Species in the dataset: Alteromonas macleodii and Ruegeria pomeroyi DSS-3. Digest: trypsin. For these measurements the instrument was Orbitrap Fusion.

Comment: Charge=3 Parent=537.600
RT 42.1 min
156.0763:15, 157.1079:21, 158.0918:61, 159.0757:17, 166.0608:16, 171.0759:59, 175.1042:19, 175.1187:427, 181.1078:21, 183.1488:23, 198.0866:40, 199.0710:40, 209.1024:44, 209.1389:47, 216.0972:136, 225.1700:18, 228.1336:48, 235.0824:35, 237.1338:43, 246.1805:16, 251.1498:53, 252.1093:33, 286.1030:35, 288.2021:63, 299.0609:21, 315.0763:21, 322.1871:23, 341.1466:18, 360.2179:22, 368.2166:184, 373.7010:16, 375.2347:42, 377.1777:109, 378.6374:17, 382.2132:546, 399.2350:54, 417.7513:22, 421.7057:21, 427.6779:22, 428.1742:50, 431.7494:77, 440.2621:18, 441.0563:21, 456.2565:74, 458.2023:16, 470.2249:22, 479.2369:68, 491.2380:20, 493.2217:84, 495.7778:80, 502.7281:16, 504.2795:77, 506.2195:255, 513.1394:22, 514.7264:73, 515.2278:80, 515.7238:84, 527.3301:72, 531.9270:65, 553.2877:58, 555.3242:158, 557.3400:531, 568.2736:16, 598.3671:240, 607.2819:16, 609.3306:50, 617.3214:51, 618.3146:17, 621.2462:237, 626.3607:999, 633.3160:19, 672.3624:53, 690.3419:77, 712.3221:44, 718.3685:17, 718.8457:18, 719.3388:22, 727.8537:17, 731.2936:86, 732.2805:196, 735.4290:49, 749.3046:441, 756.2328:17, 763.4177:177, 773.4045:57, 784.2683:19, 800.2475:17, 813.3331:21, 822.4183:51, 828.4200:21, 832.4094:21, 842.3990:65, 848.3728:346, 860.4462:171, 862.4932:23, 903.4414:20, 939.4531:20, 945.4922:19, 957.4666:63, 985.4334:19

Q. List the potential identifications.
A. RIEGVAHVQDESDR
Confidence: 99%
Next best: none

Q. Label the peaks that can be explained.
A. {"157.1079": "y1-H2O", "158.0918": "y1-NH3", "175.1187": "y1", "181.1078": "int(AH-CO)", "209.1024": "int(AH)", "209.1389": "int(HV-CO)", "228.1336": "int(VQ)", "237.1338": "int(HV)", "373.7010": "b7-NH3^2+", "377.1777": "y3", "382.2132": "b7^2+", "399.2350": "b3", "431.7494": "b8^2+", "456.2565": "b4", "493.2217": "y8^2+", "495.7778": "b9^2+", "506.2195": "y4", "527.3301": "a5", "531.9270": "parent-NH3^3+", "553.2877": "b10^2+", "555.3242": "b5", "598.3671": "a6", "609.3306": "b6-NH3", "621.2462": "y5", "626.3607": "b6", "718.8457": "b13^2+", "719.3388": "y13-NH3^2+", "727.8537": "y13^2+", "731.2936": "y6-H2O", "732.2805": "y6-NH3", "735.4290": "a7", "749.3046": "y6", "763.4177": "b7", "848.3728": "y7", "862.4932": "b8", "985.4334": "y8"}